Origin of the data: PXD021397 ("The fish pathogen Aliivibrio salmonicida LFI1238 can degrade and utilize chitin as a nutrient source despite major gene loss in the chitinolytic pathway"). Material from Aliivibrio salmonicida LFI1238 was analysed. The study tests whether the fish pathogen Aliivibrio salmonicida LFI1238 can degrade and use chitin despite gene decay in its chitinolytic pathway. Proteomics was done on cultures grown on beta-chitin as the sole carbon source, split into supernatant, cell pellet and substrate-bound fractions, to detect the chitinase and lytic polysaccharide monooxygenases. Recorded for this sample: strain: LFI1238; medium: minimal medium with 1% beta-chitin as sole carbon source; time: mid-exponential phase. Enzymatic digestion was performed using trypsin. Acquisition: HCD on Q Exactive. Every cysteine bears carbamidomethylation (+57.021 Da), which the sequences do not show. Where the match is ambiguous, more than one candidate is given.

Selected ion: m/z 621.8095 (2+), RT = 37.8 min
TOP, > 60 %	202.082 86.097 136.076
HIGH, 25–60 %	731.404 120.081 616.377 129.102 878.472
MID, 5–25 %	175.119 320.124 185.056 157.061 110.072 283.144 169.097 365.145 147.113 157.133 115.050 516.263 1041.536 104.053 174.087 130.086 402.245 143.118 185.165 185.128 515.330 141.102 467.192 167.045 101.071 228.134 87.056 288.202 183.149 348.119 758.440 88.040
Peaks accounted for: b2 202.082, Imm-L/I 86.097, Imm-Y 136.076, y6 731.404, Imm-F 120.081, y5 616.377, y7 878.472, y1 175.119, b2-NH3 185.056, b3 365.145, y8 1041.536, a2 174.087, y3 402.245, y4 515.330, internal LN 228.134, Imm-N 87.056, y2 288.202, b3-NH3 348.119, Imm-D 88.040
Assignment: SNYFDTLNLR, very strong, 99%
Modified residues: none
Elemental formula: C55H83N15O18
Precursor error: +0.3 ppm
Backbone bonds with an ion: 8 of 9
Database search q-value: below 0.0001
Species: Aliivibrio salmonicida
Precursor neutral mass: 1241.604 Da